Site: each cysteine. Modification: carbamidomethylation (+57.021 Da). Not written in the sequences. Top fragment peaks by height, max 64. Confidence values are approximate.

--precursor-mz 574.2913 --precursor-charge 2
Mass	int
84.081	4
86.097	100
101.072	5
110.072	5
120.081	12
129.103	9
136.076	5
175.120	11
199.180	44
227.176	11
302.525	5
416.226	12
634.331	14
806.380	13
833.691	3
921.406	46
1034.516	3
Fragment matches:
| m/z | ion |
|---|---|
| 175.12 | y1 |
| 416.23 | y4 |
| 634.33 | y6 |
| 806.38 | y8 |
| 921.41 | y9 |
| 227.18 | b2 |
| 199.18 | a2 |
| 86.10 | imm(L/I) |
| 120.08 | imm(F) |
Call: IIDGDFAPGSR (0.99)
Calculated mass: 1146.5669 Da | Precursor error: +1.0 ppm | Matched intensity: 87% | Bonds covered: 5 of 10 | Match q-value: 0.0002

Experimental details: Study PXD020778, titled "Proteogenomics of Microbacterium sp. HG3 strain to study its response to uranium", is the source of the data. The specimen is from Microbacterium sp. Sample details: strain: HG3. Enzymatic digestion was performed using trypsin. Data acquired on Q Exactive HF.